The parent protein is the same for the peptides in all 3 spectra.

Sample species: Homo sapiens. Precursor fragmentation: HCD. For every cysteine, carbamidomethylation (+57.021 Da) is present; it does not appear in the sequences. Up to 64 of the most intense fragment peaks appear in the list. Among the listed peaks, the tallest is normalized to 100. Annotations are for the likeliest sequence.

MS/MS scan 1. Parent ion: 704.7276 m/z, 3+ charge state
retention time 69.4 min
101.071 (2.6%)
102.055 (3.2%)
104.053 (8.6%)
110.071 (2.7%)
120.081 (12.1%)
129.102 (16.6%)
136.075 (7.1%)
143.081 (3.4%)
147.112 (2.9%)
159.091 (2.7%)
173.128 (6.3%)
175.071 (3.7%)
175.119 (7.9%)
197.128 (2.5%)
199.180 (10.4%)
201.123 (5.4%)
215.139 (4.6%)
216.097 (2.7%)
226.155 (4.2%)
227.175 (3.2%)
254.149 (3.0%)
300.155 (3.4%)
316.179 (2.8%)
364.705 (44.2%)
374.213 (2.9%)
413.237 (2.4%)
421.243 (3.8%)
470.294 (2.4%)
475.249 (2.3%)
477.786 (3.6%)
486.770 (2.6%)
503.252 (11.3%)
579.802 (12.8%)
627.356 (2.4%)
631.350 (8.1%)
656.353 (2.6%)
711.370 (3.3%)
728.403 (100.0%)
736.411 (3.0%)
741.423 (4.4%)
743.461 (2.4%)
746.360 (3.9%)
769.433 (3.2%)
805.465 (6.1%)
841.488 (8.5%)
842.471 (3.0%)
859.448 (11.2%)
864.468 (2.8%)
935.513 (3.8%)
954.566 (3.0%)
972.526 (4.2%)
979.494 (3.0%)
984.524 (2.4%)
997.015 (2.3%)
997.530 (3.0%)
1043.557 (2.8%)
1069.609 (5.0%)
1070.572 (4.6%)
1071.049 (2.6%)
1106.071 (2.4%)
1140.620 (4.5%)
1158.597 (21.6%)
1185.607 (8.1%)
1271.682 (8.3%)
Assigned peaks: 175.119 (y1), 374.213 (y3), 728.403 (y6), 364.705 (y6(2+)), 841.488 (y7), 421.243 (y7(2+)), 954.566 (y8), 477.786 (y8(2+)), 1069.609 (y9), 1140.620 (y10), 627.356 (y11(2+)), 175.071 (b2), 503.252 (b5), 631.350 (b6), 316.179 (b6(2+)), 746.360 (b7), 859.448 (b8), 972.526 (b9), 486.770 (b9(2+)), 1043.557 (b10), 1158.597 (b11), 579.802 (b11(2+)), 1271.682 (b12), 741.423 (b14(2+)), 805.465 (b15(2+)), 711.370 (y6-NH3), 475.249 (a5), 199.180 (internal IL-CO), 216.097 (internal TN), 226.155 (internal PK), 227.175 (internal IL), 300.155 (internal LAD), 413.237 (internal DILA), 470.294 (internal LKDI), 101.071 (immonium Q), 102.055 (immonium E)
Sequence: SSTNLKDILADLIPKEQAR
How sure: 0.99

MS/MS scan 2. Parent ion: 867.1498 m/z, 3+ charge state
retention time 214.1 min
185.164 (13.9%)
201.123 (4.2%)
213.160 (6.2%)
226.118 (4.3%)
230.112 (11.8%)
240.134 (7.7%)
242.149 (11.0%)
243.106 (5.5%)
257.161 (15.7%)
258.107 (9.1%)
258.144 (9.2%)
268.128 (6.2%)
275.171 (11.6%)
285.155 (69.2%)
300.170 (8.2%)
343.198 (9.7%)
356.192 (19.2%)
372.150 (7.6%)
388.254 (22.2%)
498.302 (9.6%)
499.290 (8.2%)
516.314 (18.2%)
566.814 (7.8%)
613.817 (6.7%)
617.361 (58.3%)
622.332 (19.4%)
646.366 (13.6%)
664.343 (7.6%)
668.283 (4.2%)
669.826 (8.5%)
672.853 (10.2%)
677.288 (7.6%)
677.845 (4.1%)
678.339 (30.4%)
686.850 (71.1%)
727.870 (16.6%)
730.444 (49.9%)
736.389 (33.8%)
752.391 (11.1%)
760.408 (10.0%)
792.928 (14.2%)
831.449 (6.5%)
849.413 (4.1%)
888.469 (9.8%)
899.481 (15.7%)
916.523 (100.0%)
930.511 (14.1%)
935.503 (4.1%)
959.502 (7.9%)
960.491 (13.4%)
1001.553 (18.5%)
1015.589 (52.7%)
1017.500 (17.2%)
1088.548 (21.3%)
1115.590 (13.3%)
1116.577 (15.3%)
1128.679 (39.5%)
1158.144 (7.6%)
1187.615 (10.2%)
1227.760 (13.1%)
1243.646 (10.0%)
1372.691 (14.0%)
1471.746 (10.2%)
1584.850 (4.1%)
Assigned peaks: 275.171 (y2), 388.254 (y3), 516.314 (y4), 617.361 (y5), 730.444 (y6), 916.523 (y7), 1015.589 (y8), 1128.679 (y9), 1158.144 (y21(2+)), 285.155 (b3), 356.192 (b4), 760.408 (b8), 930.511 (b10), 1001.553 (b11), 1115.590 (b12), 1243.646 (b13), 622.332 (b13(2+)), 1372.691 (b14), 686.850 (b14(2+)), 1471.746 (b15), 736.389 (b15(2+)), 1584.850 (b16), 792.928 (b16(2+)), 935.503 (b18(2+)), 258.144 (y2-NH3), 498.302 (y4-H2O), 499.290 (y4-NH3), 268.128 (b3-NH3), 613.817 (b13-NH3(2+)), 677.845 (b14-H2O(2+)), 678.339 (b14-NH3(2+)), 727.870 (b15-NH3(2+)), 257.161 (a3), 185.164 (internal VL-CO), 213.160 (internal VL), 226.118 (internal AGP), 230.112 (internal TQ), 242.149 (internal QL), 243.106 (internal NQ), 258.107 (internal QE), 300.170 (internal WL), 343.198 (internal LTQ), 372.150 (internal NQE)
Sequence: NGLAGPLHGLANQEVLVWLTQLQK
How sure: 0.99

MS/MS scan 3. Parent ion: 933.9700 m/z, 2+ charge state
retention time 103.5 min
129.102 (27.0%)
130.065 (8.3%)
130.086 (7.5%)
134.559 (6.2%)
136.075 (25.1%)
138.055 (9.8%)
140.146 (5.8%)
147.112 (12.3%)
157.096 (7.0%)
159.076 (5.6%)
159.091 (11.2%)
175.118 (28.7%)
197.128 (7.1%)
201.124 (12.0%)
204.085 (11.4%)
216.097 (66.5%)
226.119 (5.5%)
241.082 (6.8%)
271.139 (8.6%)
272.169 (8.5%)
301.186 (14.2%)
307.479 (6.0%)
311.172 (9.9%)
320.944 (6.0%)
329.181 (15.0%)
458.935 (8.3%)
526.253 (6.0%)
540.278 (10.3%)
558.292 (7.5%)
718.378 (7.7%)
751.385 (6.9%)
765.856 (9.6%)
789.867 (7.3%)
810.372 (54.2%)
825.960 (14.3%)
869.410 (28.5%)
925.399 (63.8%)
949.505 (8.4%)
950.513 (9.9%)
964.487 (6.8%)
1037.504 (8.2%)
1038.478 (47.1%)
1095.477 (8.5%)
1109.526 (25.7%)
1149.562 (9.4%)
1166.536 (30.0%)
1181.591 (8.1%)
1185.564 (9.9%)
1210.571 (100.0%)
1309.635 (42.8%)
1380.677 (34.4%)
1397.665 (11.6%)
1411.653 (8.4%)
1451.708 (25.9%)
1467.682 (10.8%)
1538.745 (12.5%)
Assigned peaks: 175.118 (y1), 810.372 (y7), 925.399 (y8), 1038.478 (y9), 1109.526 (y10), 1210.571 (y11), 1309.635 (y12), 1380.677 (y13), 1451.708 (y14), 1538.745 (y15), 216.097 (b2), 329.181 (b3), 558.292 (b6), 311.172 (b3-H2O), 540.278 (b6-H2O), 301.186 (a3), 159.076 (internal SA), 201.124 (internal LS)
Sequence: SQLSAAVTALN(+0.98)SESNFAR
How sure: 0.90

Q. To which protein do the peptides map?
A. Citrate synthase, mitochondrial (CS, O75390).

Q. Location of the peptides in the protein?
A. SSTNLKDILADLIPKEQAR (29-47), SQLSAAVTALNSESNFAR (166-183), NGLAGPLHGLANQEVLVWLTQLQK (294-317).

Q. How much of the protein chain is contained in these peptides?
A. In residues: 61 of 466, or 13%.